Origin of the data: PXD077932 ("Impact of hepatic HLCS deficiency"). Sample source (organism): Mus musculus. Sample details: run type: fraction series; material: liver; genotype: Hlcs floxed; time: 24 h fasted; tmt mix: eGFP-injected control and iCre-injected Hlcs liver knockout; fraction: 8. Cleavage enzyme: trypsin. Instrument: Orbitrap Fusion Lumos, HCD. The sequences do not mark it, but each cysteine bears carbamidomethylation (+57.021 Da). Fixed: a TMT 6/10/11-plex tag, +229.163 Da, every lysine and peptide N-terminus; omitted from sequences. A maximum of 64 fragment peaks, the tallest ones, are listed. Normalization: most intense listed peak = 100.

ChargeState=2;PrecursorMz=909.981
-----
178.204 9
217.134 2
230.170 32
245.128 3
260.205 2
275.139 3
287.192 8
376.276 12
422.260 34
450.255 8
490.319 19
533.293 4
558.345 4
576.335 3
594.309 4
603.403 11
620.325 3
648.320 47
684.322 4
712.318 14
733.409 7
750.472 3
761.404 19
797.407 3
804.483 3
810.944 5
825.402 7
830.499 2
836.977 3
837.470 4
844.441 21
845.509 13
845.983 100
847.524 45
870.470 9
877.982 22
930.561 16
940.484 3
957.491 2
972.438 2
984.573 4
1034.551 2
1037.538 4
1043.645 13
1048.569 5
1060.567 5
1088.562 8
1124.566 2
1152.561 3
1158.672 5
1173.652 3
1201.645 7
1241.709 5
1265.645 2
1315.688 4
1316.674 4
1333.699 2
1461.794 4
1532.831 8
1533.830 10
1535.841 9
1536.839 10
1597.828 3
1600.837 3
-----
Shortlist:
1. GYM(ox)DLM(ox)PFINK - confident
Share of listed intensity explained: 53%
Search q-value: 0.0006
Protein's organism: Mus musculus
Observed mass: 1817.947 Da
Order not shown by the fragments: M3-D4
Annotation:
-----
178.204 9 = unassigned
217.134 2 = unassigned
230.170 32 = whole tag
245.128 3 = unassigned
260.205 2 = unassigned
275.139 3 = unassigned
287.192 8 = b1+
376.276 12 = y1+
422.260 34 = a2+
450.255 8 = b2+
490.319 19 = y2+
533.293 4 = b3-CH4SO+
558.345 4 = unassigned
576.335 3 = unassigned
594.309 4 = unassigned
603.403 11 = y3+
620.325 3 = unassigned
648.320 47 = b4-CH4SO+
684.322 4 = a4+
712.318 14 = b4+
733.409 7 = unassigned
750.472 3 = y4+
761.404 19 = b5-CH4SO+
797.407 3 = a5+
804.483 3 = unassigned
810.944 5 = unassigned
825.402 7 = b5+
830.499 2 = y5-NH3+
836.977 3 = unassigned
837.470 4 = unassigned
844.441 21 = unassigned
845.509 13 = unassigned
845.983 100 = unassigned
847.524 45 = y5+
870.470 9 = unassigned
877.982 22 = parent-CH4SO++
930.561 16 = y6-CH4SO+
940.484 3 = unassigned
957.491 2 = unassigned
972.438 2 = b6+
984.573 4 = unassigned
1034.551 2 = unassigned
1037.538 4 = unassigned
1043.645 13 = y7-CH4SO+
1048.569 5 = unassigned
1060.567 5 = unassigned
1088.562 8 = unassigned
1124.566 2 = unassigned
1152.561 3 = b8-CH4SO+
1158.672 5 = y8-CH4SO+
1173.652 3 = unassigned
1201.645 7 = unassigned
1241.709 5 = unassigned
1265.645 2 = b9-CH4SO+
1315.688 4 = unassigned
1316.674 4 = unassigned
1333.699 2 = unassigned
1461.794 4 = unassigned
1532.831 8 = unassigned
1533.830 10 = unassigned
1535.841 9 = unassigned
1536.839 10 = unassigned
1597.828 3 = unassigned
1600.837 3 = unassigned
-----